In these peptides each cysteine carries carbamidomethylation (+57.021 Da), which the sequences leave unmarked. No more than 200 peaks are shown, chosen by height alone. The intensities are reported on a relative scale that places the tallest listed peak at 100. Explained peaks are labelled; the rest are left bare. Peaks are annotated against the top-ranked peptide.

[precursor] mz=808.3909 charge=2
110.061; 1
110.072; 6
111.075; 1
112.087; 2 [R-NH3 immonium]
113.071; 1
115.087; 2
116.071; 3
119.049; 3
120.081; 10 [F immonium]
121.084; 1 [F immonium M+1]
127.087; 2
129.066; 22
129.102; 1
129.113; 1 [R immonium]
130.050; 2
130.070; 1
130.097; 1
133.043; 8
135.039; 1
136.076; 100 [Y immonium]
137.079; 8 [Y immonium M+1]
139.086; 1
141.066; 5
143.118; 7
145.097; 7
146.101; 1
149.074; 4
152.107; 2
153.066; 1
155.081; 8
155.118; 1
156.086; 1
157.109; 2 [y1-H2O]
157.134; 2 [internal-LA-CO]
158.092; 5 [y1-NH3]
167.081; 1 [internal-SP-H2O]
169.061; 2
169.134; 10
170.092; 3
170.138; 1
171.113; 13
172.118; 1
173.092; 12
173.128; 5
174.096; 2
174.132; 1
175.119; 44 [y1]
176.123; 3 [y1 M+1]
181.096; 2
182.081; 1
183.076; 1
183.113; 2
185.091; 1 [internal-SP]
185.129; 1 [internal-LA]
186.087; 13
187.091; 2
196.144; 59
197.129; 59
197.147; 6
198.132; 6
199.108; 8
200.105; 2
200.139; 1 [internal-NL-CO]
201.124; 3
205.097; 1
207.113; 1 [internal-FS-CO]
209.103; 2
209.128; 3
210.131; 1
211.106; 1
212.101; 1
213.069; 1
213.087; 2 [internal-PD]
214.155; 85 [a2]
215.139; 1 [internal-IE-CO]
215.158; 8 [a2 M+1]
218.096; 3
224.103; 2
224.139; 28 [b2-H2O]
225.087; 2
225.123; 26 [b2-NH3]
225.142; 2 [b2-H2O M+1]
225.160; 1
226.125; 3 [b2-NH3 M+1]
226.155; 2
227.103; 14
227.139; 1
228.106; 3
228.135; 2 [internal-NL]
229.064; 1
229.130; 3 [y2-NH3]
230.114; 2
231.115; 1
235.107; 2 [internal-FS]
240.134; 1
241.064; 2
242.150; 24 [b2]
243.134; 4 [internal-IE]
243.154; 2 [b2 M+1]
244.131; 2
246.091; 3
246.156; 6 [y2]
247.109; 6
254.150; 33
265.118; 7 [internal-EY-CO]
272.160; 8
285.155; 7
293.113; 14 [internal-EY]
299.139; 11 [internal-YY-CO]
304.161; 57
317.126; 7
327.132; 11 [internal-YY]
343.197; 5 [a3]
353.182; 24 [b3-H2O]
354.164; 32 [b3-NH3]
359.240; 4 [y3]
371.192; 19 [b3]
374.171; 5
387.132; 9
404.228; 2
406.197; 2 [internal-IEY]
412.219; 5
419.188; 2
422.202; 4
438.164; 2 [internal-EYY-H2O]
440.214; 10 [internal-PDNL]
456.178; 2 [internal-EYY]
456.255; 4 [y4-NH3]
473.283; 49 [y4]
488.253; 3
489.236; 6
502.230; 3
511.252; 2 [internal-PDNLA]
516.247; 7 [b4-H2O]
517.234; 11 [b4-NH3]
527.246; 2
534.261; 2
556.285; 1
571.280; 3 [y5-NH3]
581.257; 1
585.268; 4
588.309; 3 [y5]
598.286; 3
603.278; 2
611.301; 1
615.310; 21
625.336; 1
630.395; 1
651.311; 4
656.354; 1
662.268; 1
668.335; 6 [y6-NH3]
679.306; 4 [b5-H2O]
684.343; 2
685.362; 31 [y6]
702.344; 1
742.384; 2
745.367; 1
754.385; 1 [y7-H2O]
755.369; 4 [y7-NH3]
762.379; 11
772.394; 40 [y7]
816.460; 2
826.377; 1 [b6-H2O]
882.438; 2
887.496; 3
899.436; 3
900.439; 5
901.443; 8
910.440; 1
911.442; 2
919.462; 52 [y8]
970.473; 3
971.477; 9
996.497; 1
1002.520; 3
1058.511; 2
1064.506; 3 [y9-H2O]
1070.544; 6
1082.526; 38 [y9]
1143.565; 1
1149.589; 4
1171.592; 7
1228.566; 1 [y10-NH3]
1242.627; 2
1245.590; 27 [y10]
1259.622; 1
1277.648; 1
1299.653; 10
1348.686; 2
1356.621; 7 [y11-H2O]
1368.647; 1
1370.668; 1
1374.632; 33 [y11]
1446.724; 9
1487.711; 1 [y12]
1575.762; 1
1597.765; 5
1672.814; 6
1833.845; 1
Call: QIEYYFSPDNLAR
Estimated confidence: near certain, 99%
Other possibilities: -
Modifications: none
Formula: C74H106N18O23
Calculated mass: 1614.7678 Da
Share of listed intensity explained: 56%
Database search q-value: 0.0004
Precursor neutral mass: 1614.767 Da
Order taken from the database: none

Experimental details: Organisms in this study: Spodoptera frugiperda and Trichoplusia ni. Experimental condition: strain: Sf21; material: cells; extract: tryptic peptides, high pH reversed-phase prefractionated; method: MaxQuant Andromeda peak list, HCD FTMS. Digested with trypsin. These are deconvoluted peaks, so an ion of higher charge, the precursor included, can appear at its 1+ m/z.